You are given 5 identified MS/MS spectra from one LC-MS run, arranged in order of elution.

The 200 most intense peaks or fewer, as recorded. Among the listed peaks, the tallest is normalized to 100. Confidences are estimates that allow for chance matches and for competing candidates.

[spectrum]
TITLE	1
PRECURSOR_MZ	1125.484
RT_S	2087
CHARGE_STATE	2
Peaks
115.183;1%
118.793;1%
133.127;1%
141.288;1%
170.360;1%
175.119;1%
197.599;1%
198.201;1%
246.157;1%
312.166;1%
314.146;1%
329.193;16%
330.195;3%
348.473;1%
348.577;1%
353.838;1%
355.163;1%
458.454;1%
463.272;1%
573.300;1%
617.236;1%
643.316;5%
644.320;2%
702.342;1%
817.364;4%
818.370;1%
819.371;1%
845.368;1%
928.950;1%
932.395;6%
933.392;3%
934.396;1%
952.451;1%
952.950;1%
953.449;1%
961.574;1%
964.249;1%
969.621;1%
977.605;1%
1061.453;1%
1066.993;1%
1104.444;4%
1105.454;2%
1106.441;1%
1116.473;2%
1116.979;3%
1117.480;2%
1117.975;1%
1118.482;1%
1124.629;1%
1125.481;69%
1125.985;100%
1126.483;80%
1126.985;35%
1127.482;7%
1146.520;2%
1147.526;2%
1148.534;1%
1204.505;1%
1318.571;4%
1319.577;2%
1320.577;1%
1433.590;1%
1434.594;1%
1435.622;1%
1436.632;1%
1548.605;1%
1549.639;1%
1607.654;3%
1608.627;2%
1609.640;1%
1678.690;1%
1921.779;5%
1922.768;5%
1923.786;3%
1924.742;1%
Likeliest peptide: SSRLEEDDGDVAMSDAQDGPR (confidence 99%)
Organism: Homo sapiens
Peak assignments: 175.119 = y1 | 312.166 = y3-NH3 | 314.146 = b3-NH3 | 329.193 = y3 | 330.195 = y3 isotope | 573.300 = b5 | 643.316 = y6 | 644.320 = y6 isotope | 702.342 = b6 | 817.364 = b7 | 818.370 = b7 isotope | 819.371 = b7 2nd isotope | 845.368 = y8 | 932.395 = b8 | 933.392 = b8 isotope | 934.396 = b8 2nd isotope | 1104.444 = b10 | 1105.454 = b10 isotope | 1116.473 = precursor-H2O(2+) | 1116.979 = precursor-H2O(2+) isotope | 1117.480 = precursor-H2O(2+) 2nd isotope | 1117.975 = precursor-H2O(2+) 3rd isotope | 1125.481 = precursor(2+) | 1125.985 = precursor(2+) isotope | 1126.483 = precursor(2+) 2nd isotope | 1126.985 = precursor(2+) 3rd isotope | 1146.520 = y11 | 1147.526 = y11 isotope | 1148.534 = y11 2nd isotope | 1318.571 = y13 | 1319.577 = y13 isotope | 1320.577 = y13 2nd isotope | 1433.590 = y14 | 1434.594 = y14 isotope | 1548.605 = y15 | 1607.654 = b15 | 1678.690 = b16 | 1921.779 = b18 | 1922.768 = b18 isotope | 1923.786 = b18 2nd isotope

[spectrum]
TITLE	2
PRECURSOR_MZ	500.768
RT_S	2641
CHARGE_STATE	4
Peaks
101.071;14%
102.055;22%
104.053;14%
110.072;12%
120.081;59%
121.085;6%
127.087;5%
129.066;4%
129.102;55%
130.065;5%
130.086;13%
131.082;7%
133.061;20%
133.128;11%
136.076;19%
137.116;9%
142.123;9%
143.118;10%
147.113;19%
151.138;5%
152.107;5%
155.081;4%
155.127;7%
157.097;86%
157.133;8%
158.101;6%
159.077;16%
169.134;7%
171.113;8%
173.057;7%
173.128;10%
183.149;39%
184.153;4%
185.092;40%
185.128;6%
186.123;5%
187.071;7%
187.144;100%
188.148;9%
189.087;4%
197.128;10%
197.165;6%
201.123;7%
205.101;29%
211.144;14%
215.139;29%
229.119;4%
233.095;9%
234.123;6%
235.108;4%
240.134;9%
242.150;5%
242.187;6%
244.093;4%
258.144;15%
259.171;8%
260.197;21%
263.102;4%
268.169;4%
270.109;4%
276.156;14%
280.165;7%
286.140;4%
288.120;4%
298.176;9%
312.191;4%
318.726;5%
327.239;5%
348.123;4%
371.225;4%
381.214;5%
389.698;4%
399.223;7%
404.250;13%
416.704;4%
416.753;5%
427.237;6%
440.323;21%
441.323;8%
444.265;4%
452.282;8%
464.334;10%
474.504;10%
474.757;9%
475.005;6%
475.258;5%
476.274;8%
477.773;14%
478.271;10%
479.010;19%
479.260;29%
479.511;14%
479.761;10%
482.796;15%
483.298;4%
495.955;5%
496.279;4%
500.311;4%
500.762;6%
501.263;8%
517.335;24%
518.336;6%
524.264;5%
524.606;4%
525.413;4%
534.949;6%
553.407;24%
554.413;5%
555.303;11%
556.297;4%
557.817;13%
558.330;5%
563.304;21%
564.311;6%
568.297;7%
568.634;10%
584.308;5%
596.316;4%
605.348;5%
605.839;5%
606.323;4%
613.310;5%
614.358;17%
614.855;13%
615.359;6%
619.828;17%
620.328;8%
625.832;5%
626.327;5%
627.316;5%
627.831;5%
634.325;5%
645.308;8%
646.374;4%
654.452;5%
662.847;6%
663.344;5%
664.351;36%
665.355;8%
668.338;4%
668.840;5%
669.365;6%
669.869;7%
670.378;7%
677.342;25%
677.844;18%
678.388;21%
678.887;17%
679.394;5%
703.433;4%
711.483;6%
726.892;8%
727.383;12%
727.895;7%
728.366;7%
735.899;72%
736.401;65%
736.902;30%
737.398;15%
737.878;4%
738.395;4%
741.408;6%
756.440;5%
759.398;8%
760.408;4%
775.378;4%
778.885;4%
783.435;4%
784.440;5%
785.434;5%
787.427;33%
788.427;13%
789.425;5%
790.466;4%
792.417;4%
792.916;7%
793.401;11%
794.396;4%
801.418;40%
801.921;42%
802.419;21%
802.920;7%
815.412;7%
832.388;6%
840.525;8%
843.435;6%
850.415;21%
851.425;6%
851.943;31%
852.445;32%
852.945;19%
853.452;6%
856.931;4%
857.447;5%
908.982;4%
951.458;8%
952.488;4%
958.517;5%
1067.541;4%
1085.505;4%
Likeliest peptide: SPLTMDQIRPNTELKEK (confidence 99%)
Organism: Homo sapiens
Peak assignments: 101.071 = imm Q | 102.055 = imm E | 104.053 = imm M | 129.102 = y1-H2O | 130.086 = y1-NH3 | 147.113 = y1 | 157.097 = a2 | 158.101 = a2 isotope | 185.092 = b2 | 258.144 = y2-H2O | 259.171 = y4(2+) | 276.156 = y2 | 280.165 = b3-H2O | 298.176 = b3 | 312.191 = int(PLT) | 348.123 = int(TMD) | 381.214 = b4-H2O | 399.223 = b4 | 404.250 = y3 | 479.010 = y16(4+) | 479.260 = y16(4+) isotope | 479.511 = y16(4+) 2nd isotope | 479.761 = y16(4+) 3rd isotope | 517.335 = y4 | 518.336 = y4 isotope | 557.817 = y9(2+) | 568.297 = y14(3+) | 568.634 = y14(3+) isotope | 605.348 = y10-H2O(2+) | 605.839 = y10-NH3(2+) | 614.358 = y10(2+) | 614.855 = y10(2+) isotope | 615.359 = y10(2+) 2nd isotope | 627.316 = b11(2+) | 646.374 = y5 | 668.840 = b12-H2O(2+) | 669.869 = y11-NH3(2+) | 678.388 = y11(2+) | 678.887 = y11(2+) isotope | 679.394 = y11(2+) 2nd isotope | 726.892 = y12-H2O(2+) | 727.383 = y12-NH3(2+) | 735.899 = y12(2+) | 736.401 = y12(2+) isotope | 736.902 = y12(2+) 2nd isotope | 737.398 = y12(2+) 3rd isotope | 792.417 = y13-H2O(2+) | 792.916 = y13-H2O(2+) isotope | 801.418 = y13(2+) | 801.921 = y13(2+) isotope | 802.419 = y13(2+) 2nd isotope | 802.920 = y13(2+) 3rd isotope | 843.435 = y14-NH3(2+) | 851.943 = y14(2+) | 852.445 = y14(2+) isotope | 852.945 = y14(2+) 2nd isotope | 853.452 = y14(2+) 3rd isotope | 958.517 = y8

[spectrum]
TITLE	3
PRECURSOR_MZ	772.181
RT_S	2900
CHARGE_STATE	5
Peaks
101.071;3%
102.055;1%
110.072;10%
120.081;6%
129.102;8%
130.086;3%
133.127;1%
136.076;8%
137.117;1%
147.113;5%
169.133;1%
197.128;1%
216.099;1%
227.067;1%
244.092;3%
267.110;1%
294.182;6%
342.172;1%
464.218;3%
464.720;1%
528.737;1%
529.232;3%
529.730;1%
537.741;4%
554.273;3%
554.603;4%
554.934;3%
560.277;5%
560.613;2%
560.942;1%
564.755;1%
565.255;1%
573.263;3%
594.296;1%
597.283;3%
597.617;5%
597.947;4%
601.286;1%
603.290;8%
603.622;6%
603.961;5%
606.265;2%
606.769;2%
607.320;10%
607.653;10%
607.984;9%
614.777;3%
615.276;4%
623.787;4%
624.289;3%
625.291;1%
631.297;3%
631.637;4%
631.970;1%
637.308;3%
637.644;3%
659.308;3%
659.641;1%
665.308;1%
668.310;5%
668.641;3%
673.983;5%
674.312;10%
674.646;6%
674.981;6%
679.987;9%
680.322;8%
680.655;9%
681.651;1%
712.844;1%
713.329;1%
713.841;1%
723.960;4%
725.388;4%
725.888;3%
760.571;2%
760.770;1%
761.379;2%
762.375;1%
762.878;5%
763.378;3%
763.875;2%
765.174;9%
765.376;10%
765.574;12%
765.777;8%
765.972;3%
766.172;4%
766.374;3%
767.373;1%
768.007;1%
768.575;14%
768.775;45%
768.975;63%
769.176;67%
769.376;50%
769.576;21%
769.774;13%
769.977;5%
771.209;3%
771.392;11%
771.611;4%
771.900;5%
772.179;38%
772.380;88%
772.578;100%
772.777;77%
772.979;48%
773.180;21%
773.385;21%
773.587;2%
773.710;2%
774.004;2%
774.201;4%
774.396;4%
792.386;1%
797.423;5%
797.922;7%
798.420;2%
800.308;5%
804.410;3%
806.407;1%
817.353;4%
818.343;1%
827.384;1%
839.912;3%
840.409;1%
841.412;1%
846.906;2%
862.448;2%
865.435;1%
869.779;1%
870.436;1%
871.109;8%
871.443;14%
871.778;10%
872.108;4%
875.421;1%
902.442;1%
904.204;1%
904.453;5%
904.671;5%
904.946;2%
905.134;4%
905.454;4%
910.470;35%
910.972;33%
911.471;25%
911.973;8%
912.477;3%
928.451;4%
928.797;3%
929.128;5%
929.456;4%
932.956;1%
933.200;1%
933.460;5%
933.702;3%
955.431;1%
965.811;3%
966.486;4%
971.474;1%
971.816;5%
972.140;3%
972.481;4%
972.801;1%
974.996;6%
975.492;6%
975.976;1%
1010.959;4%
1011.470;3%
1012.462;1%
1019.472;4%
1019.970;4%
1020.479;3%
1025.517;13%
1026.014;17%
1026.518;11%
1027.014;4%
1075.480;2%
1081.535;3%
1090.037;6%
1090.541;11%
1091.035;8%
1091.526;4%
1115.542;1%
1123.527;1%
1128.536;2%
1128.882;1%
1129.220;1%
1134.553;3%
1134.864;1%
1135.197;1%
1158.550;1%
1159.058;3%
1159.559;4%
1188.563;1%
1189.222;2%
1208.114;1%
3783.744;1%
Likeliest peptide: QDSNRSEKEATPVVHETEPESGSQPRPAVLSGYFK (confidence 90%)
Organism: Homo sapiens
Peak assignments: 101.071 = a1 | 102.055 = imm E | 110.072 = imm H | 120.081 = imm F | 129.102 = y1-H2O | 130.086 = y1-NH3 | 136.076 = imm Y | 147.113 = y1 | 216.099 = a2 | 227.067 = b2-NH3 | 244.092 = b2 | 294.182 = y2 | 464.218 = b8-H2O(2+) | 464.720 = b8-H2O(2+) isotope | 528.737 = b9-H2O(2+) | 529.232 = b9-NH3(2+) | 529.730 = b9-NH3(2+) isotope | 537.741 = b9(2+) | 560.277 = b15(3+) | 560.613 = b15(3+) isotope | 564.755 = b10-NH3(2+) | 565.255 = b10-NH3(2+) isotope | 573.263 = b10(2+) | 603.290 = b16(3+) | 603.622 = b16(3+) isotope | 603.961 = b16(3+) 2nd isotope | 607.320 = y17(3+) | 607.653 = y17(3+) isotope | 607.984 = y17(3+) 2nd isotope | 614.777 = b11-H2O(2+) | 615.276 = b11-NH3(2+) | 623.787 = b11(2+) | 624.289 = b11(2+) isotope | 679.987 = b18(3+) | 680.322 = b18(3+) isotope | 680.655 = b18(3+) 2nd isotope | 712.844 = b13-H2O(2+) | 713.329 = b13-NH3(2+) | 768.575 = precursor-H2O(5+) | 768.775 = precursor-NH3(5+) | 768.975 = precursor-NH3(5+) isotope | 769.176 = precursor-NH3(5+) 2nd isotope | 769.376 = precursor-NH3(5+) 3rd isotope | 772.179 = precursor(5+) | 772.380 = precursor(5+) isotope | 772.578 = precursor(5+) 2nd isotope | 772.777 = precursor(5+) 3rd isotope | 797.423 = y15(2+) | 797.922 = y15(2+) isotope | 798.420 = y15(2+) 2nd isotope | 839.912 = b15(2+) | 840.409 = b15(2+) isotope | 871.109 = y24(3+) | 871.443 = y24(3+) isotope | 871.778 = y24(3+) 2nd isotope | 872.108 = y24(3+) 3rd isotope | 910.470 = y17(2+) | 910.972 = y17(2+) isotope | 911.471 = y17(2+) 2nd isotope | 911.973 = y17(2+) 3rd isotope | 966.486 = y18-NH3(2+) | 974.996 = y18(2+) | 975.492 = y18(2+) isotope | 1010.959 = b18-NH3(2+) | 1019.472 = b18(2+) | 1019.970 = b18(2+) isotope | 1020.479 = b18(2+) 2nd isotope | 1025.517 = y19(2+) | 1026.014 = y19(2+) isotope | 1026.518 = y19(2+) 2nd isotope | 1027.014 = y19(2+) 3rd isotope | 1090.037 = y20(2+) | 1090.541 = y20(2+) isotope | 1091.035 = y20(2+) 2nd isotope | 1123.527 = b20-H2O(2+) | 1188.563 = b33(3+)

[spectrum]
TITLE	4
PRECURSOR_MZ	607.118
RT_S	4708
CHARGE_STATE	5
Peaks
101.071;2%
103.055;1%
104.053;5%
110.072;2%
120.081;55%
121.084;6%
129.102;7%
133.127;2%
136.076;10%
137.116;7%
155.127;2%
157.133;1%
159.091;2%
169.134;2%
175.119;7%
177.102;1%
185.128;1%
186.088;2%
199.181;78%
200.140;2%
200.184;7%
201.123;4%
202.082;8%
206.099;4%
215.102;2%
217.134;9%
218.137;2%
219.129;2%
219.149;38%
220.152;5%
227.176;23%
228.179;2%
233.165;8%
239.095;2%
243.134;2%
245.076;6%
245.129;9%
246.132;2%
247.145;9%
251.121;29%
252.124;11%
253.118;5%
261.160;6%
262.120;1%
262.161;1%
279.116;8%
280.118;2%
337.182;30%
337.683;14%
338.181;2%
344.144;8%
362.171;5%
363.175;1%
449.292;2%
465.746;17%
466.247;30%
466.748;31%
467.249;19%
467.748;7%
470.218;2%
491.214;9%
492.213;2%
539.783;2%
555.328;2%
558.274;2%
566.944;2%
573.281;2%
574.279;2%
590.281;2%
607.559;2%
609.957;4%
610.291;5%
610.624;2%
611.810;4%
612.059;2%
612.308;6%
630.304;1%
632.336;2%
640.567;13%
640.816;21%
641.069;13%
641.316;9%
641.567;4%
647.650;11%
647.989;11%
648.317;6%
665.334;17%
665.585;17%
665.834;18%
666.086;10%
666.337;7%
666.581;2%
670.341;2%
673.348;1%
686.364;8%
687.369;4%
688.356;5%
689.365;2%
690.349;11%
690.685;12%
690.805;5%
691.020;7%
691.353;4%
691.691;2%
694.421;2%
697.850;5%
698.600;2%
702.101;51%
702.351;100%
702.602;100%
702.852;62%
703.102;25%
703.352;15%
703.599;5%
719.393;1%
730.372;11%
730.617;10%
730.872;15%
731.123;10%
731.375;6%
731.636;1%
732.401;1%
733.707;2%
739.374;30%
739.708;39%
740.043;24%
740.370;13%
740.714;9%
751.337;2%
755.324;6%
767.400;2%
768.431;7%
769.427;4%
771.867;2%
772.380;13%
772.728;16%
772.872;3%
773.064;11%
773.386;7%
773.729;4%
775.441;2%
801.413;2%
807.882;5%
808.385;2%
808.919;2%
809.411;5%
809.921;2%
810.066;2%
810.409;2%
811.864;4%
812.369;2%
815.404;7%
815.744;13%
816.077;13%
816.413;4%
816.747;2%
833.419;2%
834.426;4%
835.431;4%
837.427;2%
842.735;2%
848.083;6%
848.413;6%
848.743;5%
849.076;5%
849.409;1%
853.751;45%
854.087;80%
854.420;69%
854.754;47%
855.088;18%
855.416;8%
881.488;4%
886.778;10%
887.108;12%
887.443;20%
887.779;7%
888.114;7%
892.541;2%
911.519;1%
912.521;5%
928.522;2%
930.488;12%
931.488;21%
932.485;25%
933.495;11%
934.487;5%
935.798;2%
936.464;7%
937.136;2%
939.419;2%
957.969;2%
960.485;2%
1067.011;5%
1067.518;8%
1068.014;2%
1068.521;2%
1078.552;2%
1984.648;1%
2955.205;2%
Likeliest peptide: IIFVDEVFKIERPGEGSPMVDNPMRR (confidence 90%)
Organism: Homo sapiens
Peak assignments: 104.053 = imm M | 120.081 = imm F | 121.084 = imm F isotope | 175.119 = y1 | 199.181 = a2 | 200.184 = a2 isotope | 227.176 = b2 | 228.179 = b2 isotope | 337.182 = y5(2+) | 337.683 = y5(2+) isotope | 344.144 = int(VDE) | 362.171 = int(FVD) | 363.175 = int(FVD) isotope | 491.214 = int(FVDE) | 492.213 = int(FVDE) isotope | 558.274 = y9(2+) | 566.944 = y15(3+) | 609.957 = y16(3+) | 610.291 = y16(3+) isotope | 610.624 = y16(3+) 2nd isotope | 630.304 = y11(2+) | 647.650 = y17(3+) | 647.989 = y17(3+) isotope | 690.349 = y18(3+) | 690.685 = y18(3+) isotope | 691.020 = y18(3+) 2nd isotope | 691.353 = y18(3+) 3rd isotope | 739.374 = y19(3+) | 739.708 = y19(3+) isotope | 740.043 = y19(3+) 2nd isotope | 771.867 = y14(2+) | 815.404 = y21(3+) | 815.744 = y21(3+) isotope | 816.077 = y21(3+) 2nd isotope | 816.413 = y21(3+) 3rd isotope | 853.751 = y22(3+) | 854.087 = y22(3+) isotope | 854.420 = y22(3+) 2nd isotope | 854.754 = y22(3+) 3rd isotope | 886.778 = y23(3+) | 887.108 = y23(3+) isotope | 887.443 = y23(3+) 2nd isotope | 887.779 = y23(3+) 3rd isotope | 935.798 = y24(3+)

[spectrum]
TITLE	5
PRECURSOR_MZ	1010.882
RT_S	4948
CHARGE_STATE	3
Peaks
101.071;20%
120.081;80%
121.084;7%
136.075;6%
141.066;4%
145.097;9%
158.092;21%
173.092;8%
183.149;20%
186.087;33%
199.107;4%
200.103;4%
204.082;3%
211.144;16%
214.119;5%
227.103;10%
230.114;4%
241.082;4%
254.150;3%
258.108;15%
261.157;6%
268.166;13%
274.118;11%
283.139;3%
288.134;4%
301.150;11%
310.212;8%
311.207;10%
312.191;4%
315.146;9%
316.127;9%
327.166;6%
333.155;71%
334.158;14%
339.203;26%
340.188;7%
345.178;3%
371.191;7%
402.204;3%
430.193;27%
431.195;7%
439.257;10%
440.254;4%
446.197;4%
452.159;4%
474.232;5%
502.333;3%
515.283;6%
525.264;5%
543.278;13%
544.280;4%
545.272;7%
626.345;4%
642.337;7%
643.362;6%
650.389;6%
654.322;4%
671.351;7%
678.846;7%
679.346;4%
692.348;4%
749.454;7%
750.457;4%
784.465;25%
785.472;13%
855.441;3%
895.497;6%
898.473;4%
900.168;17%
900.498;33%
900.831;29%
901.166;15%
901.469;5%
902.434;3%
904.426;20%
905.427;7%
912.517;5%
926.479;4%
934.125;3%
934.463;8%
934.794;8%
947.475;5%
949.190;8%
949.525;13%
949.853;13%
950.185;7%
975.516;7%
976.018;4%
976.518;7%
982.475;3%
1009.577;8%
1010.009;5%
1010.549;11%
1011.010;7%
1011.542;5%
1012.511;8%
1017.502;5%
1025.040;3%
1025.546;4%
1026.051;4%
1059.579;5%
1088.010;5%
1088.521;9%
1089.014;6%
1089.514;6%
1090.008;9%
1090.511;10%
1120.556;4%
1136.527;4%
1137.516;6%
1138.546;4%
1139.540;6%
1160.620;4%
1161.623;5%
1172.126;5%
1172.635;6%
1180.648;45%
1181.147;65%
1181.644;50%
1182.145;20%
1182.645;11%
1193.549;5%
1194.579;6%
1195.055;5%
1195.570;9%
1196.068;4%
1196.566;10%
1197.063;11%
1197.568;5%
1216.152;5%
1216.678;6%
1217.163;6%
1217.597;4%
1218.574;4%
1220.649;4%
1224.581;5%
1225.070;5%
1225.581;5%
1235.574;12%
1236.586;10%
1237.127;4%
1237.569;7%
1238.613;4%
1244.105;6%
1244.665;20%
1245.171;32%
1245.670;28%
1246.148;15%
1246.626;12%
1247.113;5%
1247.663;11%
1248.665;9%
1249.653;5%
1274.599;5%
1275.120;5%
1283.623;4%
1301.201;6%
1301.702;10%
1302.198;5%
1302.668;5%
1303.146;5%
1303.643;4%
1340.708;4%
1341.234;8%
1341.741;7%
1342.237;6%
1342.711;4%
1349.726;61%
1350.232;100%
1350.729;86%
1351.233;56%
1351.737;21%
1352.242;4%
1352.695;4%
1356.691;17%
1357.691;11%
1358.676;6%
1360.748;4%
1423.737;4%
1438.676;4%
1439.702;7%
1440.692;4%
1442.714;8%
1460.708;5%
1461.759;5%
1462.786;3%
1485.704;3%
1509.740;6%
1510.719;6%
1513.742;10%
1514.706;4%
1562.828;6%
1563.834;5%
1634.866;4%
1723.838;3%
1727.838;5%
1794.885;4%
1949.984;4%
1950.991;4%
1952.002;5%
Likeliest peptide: NAFPLGAPTLVTSQATTLSTFQPANKLNK (confidence 90%)
Organism: Homo sapiens
Peak assignments: 101.071 = imm Q | 120.081 = imm F | 121.084 = imm F isotope | 145.097 = int(AT-CO) | 158.092 = a2 | 173.092 = int(AT) | 183.149 = int(PL-CO) | 186.087 = b2 | 199.107 = int(PT) | 200.103 = int(QA) | 211.144 = int(PL) | 261.157 = y2 | 268.166 = int(PLG) | 283.139 = int(PAN) | 301.150 = int(QAT) | 312.191 = int(PTL) | 315.146 = b3-H2O | 316.127 = b3-NH3 | 327.166 = int(GAPT) | 333.155 = b3 | 334.158 = b3 isotope | 339.203 = int(PLGA) | 474.232 = int(TFQP) | 502.333 = y4 | 543.278 = b5 | 544.280 = b5 isotope | 654.322 = b7-NH3 | 671.351 = b7 | 784.465 = y7 | 785.472 = y7 isotope | 895.497 = y8-NH3 | 912.517 = y8 | 975.516 = y18(2+) | 976.018 = y18(2+) isotope | 976.518 = y18(2+) 2nd isotope | 1025.040 = y19(2+) | 1025.546 = y19(2+) isotope | 1026.051 = y19(2+) 2nd isotope | 1059.579 = y9 | 1160.620 = y10 | 1161.623 = y10 isotope | 1172.126 = y22-NH3(2+) | 1172.635 = y22-NH3(2+) isotope | 1180.648 = y22(2+) | 1181.147 = y22(2+) isotope | 1181.644 = y22(2+) 2nd isotope | 1182.145 = y22(2+) 3rd isotope | 1216.152 = y23(2+) | 1244.665 = y24(2+) | 1245.171 = y24(2+) isotope | 1245.670 = y24(2+) 2nd isotope | 1247.663 = y11 | 1248.665 = y11 isotope | 1301.201 = y25(2+) | 1301.702 = y25(2+) isotope | 1302.198 = y25(2+) 2nd isotope | 1340.708 = y26-H2O(2+) | 1341.234 = y26-NH3(2+) | 1341.741 = y26-NH3(2+) isotope | 1342.237 = y26-NH3(2+) 2nd isotope | 1349.726 = y26(2+) | 1350.232 = y26(2+) isotope | 1350.729 = y26(2+) 2nd isotope | 1351.233 = y26(2+) 3rd isotope | 1360.748 = y12 | 1562.828 = y14 | 1563.834 = y14 isotope | 1949.984 = y18 | 1950.991 = y18 isotope | 1952.002 = y18 2nd isotope

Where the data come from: In terms of species, the sample is from Homo sapiens. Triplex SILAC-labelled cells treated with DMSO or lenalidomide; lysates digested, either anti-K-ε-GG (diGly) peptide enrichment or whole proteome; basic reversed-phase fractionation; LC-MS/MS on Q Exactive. Experimental condition: extract: whole proteome; method: triplex SILAC (light/medium/heavy), basic reversed-phase fractionation, Q Exactive; silac mix: light lenalidomide 1 uM, medium lenalidomide 10 uM, heavy DMSO; fraction: 04. Protein digestion was performed with trypsin. Acquired with HCD fragmentation.